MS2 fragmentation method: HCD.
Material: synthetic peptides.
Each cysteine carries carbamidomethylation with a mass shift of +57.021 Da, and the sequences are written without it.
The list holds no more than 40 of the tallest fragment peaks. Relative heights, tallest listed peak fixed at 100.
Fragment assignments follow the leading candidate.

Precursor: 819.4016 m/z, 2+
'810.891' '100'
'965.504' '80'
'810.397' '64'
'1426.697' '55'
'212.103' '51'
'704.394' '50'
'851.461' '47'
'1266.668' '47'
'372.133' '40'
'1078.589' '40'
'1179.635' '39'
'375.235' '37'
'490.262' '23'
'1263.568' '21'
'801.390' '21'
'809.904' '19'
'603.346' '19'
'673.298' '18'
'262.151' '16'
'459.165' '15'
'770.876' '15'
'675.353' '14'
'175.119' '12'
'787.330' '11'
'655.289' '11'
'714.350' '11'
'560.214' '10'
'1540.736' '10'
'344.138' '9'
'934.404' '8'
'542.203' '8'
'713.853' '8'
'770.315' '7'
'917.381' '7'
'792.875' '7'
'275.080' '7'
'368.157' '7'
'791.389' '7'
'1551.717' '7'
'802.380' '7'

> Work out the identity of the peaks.
y1 +R	175.119
y2 +S	262.151
y3 +L	375.235
y4 +D	490.262
y5 +L	603.346
y6 +T	704.394
y7 +F	851.461
y8 +N	965.504
y9 +L	1078.589
y10 +T	1179.635
y11 +S	1266.668
y12 +C	1426.697
y12++	713.853
y13 +N	1540.736
y13++	770.876
b2 +PN	212.103
b3 +C	372.133
b4 +S	459.165
b5 +T	560.214
b6 +L	673.298
b8 +NF	934.404
b11 +TLD	1263.568
b5-H2O	542.203
b6-H2O	655.289
b7-NH3	770.315
b8-NH3	917.381
a3	344.138
prec-H2O++	810.397
prec-NH3++	810.891
NC internal	275.080
y12++ isotope	714.350

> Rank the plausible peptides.
PNCSTLNFTLDLSR (0.99)

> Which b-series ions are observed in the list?
b2, b3, b4, b5, b6, b8 and b11.